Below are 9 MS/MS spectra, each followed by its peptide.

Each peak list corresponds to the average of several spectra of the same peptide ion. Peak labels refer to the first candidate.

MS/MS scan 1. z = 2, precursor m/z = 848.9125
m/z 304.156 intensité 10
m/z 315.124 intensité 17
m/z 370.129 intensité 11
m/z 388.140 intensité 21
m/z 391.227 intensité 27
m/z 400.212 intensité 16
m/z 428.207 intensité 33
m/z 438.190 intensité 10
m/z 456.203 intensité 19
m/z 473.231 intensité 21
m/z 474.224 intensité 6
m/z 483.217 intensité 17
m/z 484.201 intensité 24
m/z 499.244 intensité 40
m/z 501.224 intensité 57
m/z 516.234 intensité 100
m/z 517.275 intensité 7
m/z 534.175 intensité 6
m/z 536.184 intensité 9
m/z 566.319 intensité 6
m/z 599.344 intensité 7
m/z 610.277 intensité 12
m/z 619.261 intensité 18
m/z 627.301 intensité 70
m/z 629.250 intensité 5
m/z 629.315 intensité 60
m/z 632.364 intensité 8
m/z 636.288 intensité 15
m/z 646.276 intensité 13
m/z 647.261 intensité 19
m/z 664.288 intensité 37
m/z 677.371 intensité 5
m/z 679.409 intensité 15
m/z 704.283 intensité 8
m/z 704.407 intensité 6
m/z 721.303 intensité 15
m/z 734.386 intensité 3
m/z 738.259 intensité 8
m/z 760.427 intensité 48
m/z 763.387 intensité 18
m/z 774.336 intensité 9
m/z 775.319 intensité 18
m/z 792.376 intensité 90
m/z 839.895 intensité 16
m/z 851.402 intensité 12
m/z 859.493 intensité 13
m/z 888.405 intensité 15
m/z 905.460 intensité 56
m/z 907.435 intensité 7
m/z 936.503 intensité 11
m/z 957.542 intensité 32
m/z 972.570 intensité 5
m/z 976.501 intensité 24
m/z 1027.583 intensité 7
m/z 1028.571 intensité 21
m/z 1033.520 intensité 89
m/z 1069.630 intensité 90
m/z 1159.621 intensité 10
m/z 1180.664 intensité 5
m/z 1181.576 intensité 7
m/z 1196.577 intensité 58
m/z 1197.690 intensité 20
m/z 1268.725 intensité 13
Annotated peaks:
304.156  y2
370.129  b4-H2O
388.140  b4
473.231  a5
483.217  b5-H2O
484.201  b5-NH3
501.224  b5
516.234  y4
517.275  y9 2+
629.315  y5
636.288  a6
646.276  b6-H2O
647.261  b6-NH3
664.288  b6
704.283  b7-NH3
721.303  b7
774.336  b8-H2O
775.319  b8-NH3
792.376  y6
839.895  precursor-H2O 2+
888.405  b9-NH3
976.501  y8
1033.520  y9
1181.576  b11
1196.577  y10
ID: DGTNLYGALYLPDER
Estimated confidence: very high

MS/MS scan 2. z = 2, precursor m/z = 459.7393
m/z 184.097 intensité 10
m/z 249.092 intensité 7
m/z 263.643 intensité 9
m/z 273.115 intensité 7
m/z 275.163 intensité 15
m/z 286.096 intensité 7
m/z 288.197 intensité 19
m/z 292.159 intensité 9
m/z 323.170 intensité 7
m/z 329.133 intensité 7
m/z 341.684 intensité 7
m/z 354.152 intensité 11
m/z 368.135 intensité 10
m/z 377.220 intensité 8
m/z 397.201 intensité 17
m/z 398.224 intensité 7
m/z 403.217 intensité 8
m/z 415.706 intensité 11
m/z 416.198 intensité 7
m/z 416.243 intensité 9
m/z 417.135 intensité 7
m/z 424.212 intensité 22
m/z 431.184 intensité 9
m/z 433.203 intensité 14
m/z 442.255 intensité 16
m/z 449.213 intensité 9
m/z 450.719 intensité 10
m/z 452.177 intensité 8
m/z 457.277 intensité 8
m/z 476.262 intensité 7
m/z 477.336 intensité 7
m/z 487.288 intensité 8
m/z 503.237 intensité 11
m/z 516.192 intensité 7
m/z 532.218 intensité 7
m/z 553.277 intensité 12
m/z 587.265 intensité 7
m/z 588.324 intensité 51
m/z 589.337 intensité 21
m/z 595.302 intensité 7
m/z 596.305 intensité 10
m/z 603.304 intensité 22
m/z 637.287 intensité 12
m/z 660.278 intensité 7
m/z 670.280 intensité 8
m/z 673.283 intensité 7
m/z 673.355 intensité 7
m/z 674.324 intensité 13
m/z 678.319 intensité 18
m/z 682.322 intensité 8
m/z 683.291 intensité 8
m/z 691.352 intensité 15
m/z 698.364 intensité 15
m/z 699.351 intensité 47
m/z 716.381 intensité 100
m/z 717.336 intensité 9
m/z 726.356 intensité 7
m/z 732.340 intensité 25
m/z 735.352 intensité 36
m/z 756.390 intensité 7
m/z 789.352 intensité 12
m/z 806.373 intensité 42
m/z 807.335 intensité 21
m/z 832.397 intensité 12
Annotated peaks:
275.163  y2
415.706  y7-NH3 2+
424.212  y7 2+
442.255  y4-NH3
450.719  precursor-H2O 2+
588.324  y5
589.337  y5 iso1
698.364  y6-H2O
699.351  y6-NH3
716.381  y6
ID: AMQEALQK
Estimated confidence: very high

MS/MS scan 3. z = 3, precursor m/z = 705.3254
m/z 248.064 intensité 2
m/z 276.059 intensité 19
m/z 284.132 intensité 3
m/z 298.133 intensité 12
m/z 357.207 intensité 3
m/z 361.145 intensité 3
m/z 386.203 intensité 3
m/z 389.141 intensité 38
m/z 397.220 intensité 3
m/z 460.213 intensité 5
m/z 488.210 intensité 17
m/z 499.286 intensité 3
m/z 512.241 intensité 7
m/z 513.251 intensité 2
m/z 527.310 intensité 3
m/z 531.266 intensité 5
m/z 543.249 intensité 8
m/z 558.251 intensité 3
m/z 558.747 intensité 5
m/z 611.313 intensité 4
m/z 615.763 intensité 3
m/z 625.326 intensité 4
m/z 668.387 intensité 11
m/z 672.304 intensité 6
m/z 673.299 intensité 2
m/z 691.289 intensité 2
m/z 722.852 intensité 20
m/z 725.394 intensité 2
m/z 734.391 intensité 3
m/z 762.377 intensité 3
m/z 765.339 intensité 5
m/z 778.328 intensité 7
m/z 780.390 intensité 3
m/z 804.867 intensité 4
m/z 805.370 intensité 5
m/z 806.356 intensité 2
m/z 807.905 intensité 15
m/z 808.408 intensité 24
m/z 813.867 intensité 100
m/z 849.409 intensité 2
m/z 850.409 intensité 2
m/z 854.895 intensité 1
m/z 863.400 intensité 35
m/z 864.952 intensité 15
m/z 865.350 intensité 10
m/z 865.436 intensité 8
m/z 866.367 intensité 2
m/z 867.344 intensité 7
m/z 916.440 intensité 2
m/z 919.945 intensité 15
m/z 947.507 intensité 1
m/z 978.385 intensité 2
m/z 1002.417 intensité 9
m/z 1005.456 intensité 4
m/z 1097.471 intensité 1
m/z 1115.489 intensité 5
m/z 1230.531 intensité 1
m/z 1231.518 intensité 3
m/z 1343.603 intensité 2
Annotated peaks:
248.064  a2
276.059  b2
284.132  internal-PW
361.145  a3
389.141  b3
397.220  internal-PWL
460.213  a4
488.210  b4
512.241  internal-PWLD
513.251  y4-H2O
531.266  y4
558.251  y9 2+
615.763  y10 2+
625.326  internal-PWLDL
672.304  y11 2+
691.289  y5
762.377  internal-PWLDLH
765.339  y12 2+
778.328  y6
804.867  y13-H2O 2+
805.370  y13-NH3 2+
813.867  y13 2+
854.895  y14-NH3 2+
863.400  y14 2+
865.350  y7
866.367  y7 iso1
919.945  y15 2+
1002.417  y8
1097.471  y9-H2O
1115.489  y9
1230.531  y10
1343.603  y11
ID: DC[+57.0215]IVPWLDLHSSC[+57.0215]PVC[+57.0215]R
Estimated confidence: very high

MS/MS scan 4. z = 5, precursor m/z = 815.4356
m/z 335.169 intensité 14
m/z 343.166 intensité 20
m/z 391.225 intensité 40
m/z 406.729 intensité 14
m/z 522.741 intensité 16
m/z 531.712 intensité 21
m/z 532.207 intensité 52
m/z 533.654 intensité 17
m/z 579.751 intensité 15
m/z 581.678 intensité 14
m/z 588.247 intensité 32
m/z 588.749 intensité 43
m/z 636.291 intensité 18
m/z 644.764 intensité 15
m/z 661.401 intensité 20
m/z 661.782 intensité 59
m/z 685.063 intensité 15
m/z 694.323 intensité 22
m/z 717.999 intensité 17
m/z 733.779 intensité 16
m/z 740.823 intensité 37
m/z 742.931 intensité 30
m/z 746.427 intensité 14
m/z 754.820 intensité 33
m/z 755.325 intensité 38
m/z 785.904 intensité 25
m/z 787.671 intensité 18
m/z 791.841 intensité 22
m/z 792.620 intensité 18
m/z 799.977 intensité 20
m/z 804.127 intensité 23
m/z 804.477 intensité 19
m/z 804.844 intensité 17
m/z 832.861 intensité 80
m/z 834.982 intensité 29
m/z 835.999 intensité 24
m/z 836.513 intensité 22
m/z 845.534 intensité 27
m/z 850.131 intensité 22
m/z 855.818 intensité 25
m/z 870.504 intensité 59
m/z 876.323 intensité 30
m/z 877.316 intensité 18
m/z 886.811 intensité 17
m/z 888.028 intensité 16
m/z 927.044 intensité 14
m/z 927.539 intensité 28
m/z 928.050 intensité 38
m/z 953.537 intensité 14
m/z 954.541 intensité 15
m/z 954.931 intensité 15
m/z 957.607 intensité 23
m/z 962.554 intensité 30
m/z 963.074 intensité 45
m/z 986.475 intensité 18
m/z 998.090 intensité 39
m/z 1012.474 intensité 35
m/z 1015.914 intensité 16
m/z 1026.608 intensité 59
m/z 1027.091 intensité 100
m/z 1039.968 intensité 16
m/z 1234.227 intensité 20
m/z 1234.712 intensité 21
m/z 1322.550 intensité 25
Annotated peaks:
343.166  internal-WVG
391.225  y3
531.712  b8 2+
588.247  b9 2+
588.749  b9 2+ iso1
661.401  y11 2+
661.782  b10 2+
742.931  y12 2+
754.820  b11 2+
755.325  b11 2+ iso1
832.861  b13 2+
834.982  y14 2+
855.818  y24 3+
870.504  y15 2+
876.323  b7
877.316  b7 iso1
927.044  y16 2+
927.539  y16 2+ iso1
928.050  y16 2+ iso2
954.931  b15 2+
957.607  y8
962.554  y17 2+
998.090  y18 2+
1026.608  y19 2+
1039.968  b17 2+
1322.550  b10
ID: DHAWNDHWIFWVGPFIGAALAAIYHQVIIRAIPFK
Estimated confidence: very high

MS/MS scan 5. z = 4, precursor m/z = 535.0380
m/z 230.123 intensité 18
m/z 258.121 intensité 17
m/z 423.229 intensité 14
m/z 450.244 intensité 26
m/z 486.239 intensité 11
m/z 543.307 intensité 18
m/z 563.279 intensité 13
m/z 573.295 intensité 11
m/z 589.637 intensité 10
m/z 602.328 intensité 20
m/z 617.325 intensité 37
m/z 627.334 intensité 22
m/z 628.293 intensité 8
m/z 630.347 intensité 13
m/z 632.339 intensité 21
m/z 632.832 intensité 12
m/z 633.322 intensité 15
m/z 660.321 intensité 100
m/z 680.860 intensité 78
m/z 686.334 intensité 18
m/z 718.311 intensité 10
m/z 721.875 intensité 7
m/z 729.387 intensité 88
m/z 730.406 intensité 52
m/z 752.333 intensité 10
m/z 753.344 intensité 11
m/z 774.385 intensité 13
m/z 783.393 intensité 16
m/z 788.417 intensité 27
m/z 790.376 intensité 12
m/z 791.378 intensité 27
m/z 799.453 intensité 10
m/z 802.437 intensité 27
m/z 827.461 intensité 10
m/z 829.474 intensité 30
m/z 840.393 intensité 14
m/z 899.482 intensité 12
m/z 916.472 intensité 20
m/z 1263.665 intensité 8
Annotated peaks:
230.123  a2
258.121  b2
423.229  internal-IATH
563.279  y5
589.637  y16 3+
627.334  y17 3+
632.339  y11 2+
632.832  y11 2+ iso1
660.321  y6
680.860  y12 2+
729.387  y13 2+
788.417  y7
916.472  y8
1263.665  y11
ID: AWIATHPPPLHQKPETSAR
Estimated confidence: very high

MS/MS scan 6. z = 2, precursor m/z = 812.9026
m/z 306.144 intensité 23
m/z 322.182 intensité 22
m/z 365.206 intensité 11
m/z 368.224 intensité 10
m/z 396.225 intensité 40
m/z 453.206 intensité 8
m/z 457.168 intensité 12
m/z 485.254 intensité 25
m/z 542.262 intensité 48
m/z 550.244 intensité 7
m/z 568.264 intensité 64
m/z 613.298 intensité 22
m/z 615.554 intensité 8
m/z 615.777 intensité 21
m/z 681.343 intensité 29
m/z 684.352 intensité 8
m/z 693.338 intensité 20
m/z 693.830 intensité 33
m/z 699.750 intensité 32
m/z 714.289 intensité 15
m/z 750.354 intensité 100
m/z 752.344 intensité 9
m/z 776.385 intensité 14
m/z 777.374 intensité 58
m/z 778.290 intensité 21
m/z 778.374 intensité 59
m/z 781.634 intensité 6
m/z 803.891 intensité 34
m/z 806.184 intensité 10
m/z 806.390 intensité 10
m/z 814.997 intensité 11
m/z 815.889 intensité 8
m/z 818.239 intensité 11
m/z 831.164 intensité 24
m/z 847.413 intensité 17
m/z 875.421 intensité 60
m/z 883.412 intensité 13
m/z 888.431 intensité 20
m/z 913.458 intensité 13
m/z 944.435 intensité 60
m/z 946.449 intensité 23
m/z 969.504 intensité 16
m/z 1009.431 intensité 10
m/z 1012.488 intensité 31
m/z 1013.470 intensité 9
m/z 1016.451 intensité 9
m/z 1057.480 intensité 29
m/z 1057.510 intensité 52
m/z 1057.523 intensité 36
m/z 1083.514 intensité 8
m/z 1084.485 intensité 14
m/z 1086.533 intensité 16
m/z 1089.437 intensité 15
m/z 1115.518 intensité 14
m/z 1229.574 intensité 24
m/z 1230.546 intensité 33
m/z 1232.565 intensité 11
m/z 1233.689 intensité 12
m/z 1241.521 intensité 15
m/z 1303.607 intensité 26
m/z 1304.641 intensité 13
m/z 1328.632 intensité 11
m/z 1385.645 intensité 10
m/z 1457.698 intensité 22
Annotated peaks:
322.182  y2
368.224  a5
396.225  b5
485.254  y3
542.262  y4
550.244  b7-H2O
568.264  b7
613.298  y5
681.343  b8
693.338  y13 2+
693.830  y13 2+ iso1
750.354  y6
777.374  y15 2+
803.891  precursor-H2O 2+
875.421  b10
944.435  y8
1012.488  b11
1057.523  y9
1083.514  b12
1229.574  y11
1303.607  b14
1328.632  y12
1385.645  y13
ID: APAGVGDLGHHAGYFR
Estimated confidence: very high

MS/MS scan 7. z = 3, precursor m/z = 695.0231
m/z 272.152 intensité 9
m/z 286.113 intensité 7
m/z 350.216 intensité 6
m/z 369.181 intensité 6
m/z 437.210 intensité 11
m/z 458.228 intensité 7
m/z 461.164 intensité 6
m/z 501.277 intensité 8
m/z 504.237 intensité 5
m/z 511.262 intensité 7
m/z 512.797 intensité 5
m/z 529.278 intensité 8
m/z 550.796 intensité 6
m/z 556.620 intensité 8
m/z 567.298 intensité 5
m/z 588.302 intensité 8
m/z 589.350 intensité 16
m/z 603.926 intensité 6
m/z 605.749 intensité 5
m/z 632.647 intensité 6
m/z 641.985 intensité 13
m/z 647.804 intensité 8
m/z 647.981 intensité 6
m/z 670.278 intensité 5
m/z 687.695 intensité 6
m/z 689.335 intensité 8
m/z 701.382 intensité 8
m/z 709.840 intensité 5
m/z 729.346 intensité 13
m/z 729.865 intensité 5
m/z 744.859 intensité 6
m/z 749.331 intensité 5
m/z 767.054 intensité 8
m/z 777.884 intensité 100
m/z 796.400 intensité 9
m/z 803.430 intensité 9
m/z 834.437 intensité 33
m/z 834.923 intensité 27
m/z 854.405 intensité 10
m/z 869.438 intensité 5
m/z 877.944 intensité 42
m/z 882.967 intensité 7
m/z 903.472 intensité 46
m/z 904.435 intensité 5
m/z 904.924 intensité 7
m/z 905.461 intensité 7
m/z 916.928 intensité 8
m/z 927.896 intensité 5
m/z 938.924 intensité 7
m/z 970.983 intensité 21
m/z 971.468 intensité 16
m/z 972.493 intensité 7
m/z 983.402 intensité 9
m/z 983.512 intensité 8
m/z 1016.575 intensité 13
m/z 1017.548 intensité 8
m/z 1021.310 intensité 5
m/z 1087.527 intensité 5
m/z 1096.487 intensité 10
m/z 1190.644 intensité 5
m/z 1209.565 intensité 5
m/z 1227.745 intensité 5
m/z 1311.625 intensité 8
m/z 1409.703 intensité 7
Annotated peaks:
437.210  y3
458.228  internal-AWSL
501.277  a5
511.262  b5-H2O
529.278  b5
689.335  precursor-NH3 3+
729.346  y11 2+
777.884  y12 2+
834.437  y13 2+
869.438  y14-NH3 2+
877.944  y14 2+
970.983  y15 2+
971.468  y15 2+ iso1
ID: AAWSLPLRPYGFWTFDR
Estimated confidence: high

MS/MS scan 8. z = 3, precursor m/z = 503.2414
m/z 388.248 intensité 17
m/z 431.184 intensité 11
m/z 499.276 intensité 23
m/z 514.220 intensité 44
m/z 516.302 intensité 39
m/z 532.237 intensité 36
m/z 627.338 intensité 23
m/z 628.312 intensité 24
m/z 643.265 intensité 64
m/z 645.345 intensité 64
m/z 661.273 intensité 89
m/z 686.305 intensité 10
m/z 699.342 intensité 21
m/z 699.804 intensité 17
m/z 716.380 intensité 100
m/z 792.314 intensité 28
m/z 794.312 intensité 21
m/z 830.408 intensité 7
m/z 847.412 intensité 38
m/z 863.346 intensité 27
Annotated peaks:
388.248  y3
431.184  b4
499.276  y4-NH3
514.220  b5-H2O
516.302  y4
532.237  b5
627.338  y5-H2O
628.312  y5-NH3
643.265  b6-H2O
645.345  y5
661.273  b6
699.342  y6-NH3
716.380  y6
792.314  b7
830.408  y7-NH3
847.412  y7
863.346  b8
ID: DPAFTEMAEQLQK
Estimated confidence: very high

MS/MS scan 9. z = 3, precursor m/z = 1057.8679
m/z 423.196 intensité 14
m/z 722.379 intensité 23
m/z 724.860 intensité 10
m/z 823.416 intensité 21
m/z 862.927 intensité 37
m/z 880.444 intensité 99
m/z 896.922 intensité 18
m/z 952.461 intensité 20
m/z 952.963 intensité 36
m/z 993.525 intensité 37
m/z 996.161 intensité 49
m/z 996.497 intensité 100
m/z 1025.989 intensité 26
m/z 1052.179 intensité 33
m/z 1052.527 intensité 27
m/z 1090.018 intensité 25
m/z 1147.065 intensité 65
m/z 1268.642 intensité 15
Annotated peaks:
423.196  b5-H2O
722.379  y6
823.416  y7
862.927  y15 2+
880.444  y8
952.461  b18 2+
952.963  b18 2+ iso1
993.525  y9
996.161  y27 3+
996.497  b10
1025.989  b19 2+
1052.179  precursor-NH3 3+
1052.527  precursor-NH3 3+ iso1
1090.018  b20 2+
1268.642  y11
ID: ANPSASVQQINHISPMDIFQIGTATDIFR
Estimated confidence: high

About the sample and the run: Organism(s): Zea mays. The technique used to fragment the peptides was CID.